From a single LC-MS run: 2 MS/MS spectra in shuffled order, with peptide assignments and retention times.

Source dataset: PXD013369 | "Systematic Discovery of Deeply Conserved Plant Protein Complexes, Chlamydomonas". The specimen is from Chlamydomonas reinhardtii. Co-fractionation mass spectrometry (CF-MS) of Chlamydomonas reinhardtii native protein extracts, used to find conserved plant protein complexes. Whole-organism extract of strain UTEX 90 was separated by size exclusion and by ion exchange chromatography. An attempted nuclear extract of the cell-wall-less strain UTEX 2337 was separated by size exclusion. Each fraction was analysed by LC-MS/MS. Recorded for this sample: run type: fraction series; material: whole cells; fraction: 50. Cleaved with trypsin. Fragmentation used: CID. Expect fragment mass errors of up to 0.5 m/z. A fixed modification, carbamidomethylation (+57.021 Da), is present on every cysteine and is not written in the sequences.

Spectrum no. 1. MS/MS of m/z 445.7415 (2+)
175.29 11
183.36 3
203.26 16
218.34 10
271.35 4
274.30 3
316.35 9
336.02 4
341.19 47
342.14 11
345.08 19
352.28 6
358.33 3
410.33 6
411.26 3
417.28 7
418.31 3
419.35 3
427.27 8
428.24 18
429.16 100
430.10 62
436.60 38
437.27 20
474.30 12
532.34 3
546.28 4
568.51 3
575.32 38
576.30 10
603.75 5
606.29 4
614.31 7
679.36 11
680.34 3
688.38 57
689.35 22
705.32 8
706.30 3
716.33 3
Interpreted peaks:
mz,ion
175.29,y1 +R
274.30,y2 +V
474.30,y4 +EA
575.32,y5 +T
688.38,y6 +L
410.33,y7²⁺ +M
203.26,b2 +AM
316.35,b3 +L
417.28,b4 +T
546.28,b5 +E
716.33,b7 +AV
345.08,y3 or y6²⁺
436.60,prec-H2O²⁺
576.30,y5 iso1
689.35,y6 iso1
Shortlist:
* AMLTEAVR - 99%
RT: 24.9 min

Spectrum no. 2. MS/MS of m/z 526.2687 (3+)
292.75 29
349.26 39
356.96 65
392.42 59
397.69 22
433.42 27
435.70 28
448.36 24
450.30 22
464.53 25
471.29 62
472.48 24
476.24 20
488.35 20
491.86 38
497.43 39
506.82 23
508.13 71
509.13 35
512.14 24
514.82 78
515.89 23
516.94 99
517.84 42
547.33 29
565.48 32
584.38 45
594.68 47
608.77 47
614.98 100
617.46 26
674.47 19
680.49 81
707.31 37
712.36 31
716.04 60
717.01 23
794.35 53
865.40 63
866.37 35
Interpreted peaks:
mz,ion
349.26,y3 +MAK
448.36,y4 +V
547.33,y5 +V
707.31,y6 +C
794.35,y7 +S
397.69,y7²⁺
865.40,y8 +A
433.42,y8²⁺
497.43,y9²⁺ +Q
471.29,b4
584.38,b5 +L
292.75,b5²⁺
712.36,b6 +Q
356.96,b6²⁺
392.42,b7²⁺ +A
435.70,b8²⁺ +S
565.48,b10²⁺ +CV
614.98,b11²⁺ +V
680.49,b12²⁺ +M
716.04,b13²⁺ +A
488.35,y9-H2O²⁺
506.82,b9-H2O²⁺
472.48,b4 iso1
866.37,y8 iso1
Shortlist:
* RADQLQASCVVMAK - 99%
RT: 26.7 min